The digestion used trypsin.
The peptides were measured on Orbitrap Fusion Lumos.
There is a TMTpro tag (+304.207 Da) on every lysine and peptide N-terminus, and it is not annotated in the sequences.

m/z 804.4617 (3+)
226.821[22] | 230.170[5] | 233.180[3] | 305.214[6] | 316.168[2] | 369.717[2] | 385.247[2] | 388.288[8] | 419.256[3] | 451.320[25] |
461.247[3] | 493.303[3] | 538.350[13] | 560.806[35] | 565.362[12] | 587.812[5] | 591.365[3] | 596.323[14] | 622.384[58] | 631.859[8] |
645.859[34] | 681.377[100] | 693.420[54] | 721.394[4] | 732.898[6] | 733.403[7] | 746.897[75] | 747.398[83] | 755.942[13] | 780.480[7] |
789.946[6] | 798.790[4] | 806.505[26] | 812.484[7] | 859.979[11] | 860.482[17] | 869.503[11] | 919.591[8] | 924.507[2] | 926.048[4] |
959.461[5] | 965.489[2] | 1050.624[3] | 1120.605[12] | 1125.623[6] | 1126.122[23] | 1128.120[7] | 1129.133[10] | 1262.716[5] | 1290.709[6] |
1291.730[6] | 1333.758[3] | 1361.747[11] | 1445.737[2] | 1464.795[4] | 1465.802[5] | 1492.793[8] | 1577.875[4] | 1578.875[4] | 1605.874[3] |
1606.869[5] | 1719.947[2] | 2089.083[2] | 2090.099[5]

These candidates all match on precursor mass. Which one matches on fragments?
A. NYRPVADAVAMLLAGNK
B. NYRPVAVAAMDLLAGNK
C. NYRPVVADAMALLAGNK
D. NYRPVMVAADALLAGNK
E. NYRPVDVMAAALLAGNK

Best fit: A

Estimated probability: 0.99
Annotated peaks: b(10)++ 681.38 | b(11)++ iso1 747.40 | b(11)++ 746.90 | y(3) 622.38 | y(4) 693.42 | b(7)++ 560.81 | b(9)++ 645.86 | y(5) 806.51 | y(1) 451.32 | b(13)++ iso1 860.48 | b(8)++ 596.32 | y(2) 565.36 | b(7) 1120.61 | b(13)++ 859.98 | b(10) 1361.75 | y(6) 919.59 | b(11) 1492.79 | tag ion 305.21 | b(9) 1290.71 | b(8)-NH3++ 587.81 | b(12) iso1 1606.87 | a(9) 1262.72 | a(11) iso1 1465.80 | a(12) iso1 1578.88 | a(11) 1464.80 | b(3)-NH3 721.39 | a(12) 1577.88 | precursor-NH3+++ 798.79 | a(10) 1333.76 | y(7) 1050.62 | b(12) 1605.87 | b(1) 419.26 | int. AML 316.17 | b(3)++ 369.72